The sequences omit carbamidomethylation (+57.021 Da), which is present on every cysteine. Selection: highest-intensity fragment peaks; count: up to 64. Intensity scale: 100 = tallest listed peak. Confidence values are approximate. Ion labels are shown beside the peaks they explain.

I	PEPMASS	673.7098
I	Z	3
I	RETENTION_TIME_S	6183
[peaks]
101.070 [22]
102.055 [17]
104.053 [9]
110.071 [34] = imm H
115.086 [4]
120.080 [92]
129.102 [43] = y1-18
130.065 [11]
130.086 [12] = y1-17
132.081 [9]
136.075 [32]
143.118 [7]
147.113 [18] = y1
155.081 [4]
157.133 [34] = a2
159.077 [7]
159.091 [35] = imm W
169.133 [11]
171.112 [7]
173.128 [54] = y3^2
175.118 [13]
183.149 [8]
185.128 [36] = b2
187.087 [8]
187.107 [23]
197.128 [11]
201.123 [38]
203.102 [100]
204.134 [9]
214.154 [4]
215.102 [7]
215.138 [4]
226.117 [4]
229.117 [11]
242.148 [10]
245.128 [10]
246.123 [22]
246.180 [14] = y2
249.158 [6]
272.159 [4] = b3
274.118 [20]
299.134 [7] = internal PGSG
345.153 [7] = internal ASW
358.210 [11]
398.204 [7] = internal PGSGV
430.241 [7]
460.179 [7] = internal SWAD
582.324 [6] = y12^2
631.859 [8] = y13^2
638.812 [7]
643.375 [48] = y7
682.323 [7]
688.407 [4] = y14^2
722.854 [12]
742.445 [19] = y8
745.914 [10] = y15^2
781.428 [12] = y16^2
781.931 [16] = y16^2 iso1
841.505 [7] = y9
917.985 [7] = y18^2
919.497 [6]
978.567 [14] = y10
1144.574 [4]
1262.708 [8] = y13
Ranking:
  IASWADIVNAHVVPGSGVVK, probability 90%
Mass error: +6.3 ppm | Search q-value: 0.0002 | Protein: Uridine 5'-monophosphate synthase (Umps, P13439) | Organism: Mus musculus | Order not shown by the fragments: I1-A2, N9-A10, P14-G17

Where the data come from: Species sampled: Mus musculus. Sample details: strain: RAW264.7; material: small extracellular vesicles from maturing osteoclasts; treatment: RANKL 100 ng/mL and M-CSF 10 ng/mL; medium: alpha-MEM with 10% FBS; extract: 100,000 g pellet, tryptic digest. The peptides come from proteins digested with trypsin. What were the spectra measured on? Q Exactive.